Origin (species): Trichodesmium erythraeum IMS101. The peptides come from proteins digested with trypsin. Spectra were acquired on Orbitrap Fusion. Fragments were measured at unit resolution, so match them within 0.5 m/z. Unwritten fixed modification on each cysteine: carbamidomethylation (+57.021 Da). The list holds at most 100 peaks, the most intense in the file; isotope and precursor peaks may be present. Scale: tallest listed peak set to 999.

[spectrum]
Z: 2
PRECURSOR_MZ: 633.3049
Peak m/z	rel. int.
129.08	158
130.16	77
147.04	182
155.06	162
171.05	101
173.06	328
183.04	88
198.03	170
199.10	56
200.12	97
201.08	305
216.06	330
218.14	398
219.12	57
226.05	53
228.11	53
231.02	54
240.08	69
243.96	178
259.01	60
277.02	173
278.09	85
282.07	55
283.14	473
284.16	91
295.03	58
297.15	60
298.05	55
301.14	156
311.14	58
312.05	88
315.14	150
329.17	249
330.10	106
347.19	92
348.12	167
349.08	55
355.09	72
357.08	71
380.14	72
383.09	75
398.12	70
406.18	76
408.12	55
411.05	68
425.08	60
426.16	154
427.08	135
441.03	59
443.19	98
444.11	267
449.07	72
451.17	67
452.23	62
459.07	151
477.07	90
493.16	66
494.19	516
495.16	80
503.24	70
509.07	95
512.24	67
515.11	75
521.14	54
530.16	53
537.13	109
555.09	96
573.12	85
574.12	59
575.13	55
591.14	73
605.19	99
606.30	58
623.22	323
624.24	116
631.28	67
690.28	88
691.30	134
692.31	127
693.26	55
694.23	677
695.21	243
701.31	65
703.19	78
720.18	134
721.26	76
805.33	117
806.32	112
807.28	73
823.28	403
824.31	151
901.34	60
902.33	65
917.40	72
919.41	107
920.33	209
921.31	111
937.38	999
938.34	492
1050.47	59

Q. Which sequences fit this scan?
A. AGSINEAEFEAK
Est. probability: 99%

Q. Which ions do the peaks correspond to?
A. b2 or y1-H2O at 129.08; y1 at 147.04; b3-H2O at 198.03; y2-H2O at 200.12; y2-NH3 at 201.08; b3 at 216.06; y2 at 218.14; a4 at 301.14; b4-H2O at 311.14; b4 at 329.17; y3 at 347.19; b5-H2O at 425.08; b5-NH3 at 426.16; b5 at 443.19; y4 at 494.19; y4 iso1 at 495.16; b6-NH3 at 555.09; y5 at 623.22; y6 at 694.23; y6 iso1 at 695.21; y7-H2O at 805.33; y7 at 823.28; y7 iso1 at 824.31; b9-H2O at 901.34; b9-NH3 at 902.33; b9 at 919.41; y8-NH3 at 920.33; y8-NH3 iso1 at 921.31; y8 at 937.38; y8 iso1 at 938.34; y9 at 1050.47

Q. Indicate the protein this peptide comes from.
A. Nuclease (SNase-like) (Tery_0881, Q117P1), residues 214 to 225.